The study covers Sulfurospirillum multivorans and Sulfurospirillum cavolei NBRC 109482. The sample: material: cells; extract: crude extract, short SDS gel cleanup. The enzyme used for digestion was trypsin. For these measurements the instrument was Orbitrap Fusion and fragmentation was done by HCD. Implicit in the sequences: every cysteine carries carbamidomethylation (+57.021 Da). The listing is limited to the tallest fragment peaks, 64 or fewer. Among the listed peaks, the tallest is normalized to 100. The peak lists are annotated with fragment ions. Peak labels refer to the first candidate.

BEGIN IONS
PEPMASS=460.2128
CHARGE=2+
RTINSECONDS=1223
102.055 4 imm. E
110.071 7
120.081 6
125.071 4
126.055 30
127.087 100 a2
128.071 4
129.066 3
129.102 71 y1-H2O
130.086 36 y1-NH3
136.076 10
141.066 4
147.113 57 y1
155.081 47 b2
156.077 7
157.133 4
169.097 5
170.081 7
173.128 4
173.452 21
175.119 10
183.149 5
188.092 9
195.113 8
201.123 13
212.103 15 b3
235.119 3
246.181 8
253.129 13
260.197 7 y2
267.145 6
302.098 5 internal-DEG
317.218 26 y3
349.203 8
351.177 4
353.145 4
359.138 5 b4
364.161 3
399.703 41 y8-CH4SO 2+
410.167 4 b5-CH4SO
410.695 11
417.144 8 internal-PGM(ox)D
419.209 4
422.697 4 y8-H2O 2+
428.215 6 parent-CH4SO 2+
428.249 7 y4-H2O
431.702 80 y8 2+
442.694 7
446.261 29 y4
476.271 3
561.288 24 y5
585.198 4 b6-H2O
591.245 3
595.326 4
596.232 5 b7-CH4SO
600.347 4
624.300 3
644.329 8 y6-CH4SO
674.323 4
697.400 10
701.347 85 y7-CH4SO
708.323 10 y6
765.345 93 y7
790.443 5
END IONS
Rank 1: GPGM(ox)DEGLK 0.99
PTMs: oxidation on M4; Chemical formula: C37H62N10O15S; Precursor mass error: -0.7 ppm; Bond coverage: 8 of 8; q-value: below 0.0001; Organism: Sulfurospirillum multivorans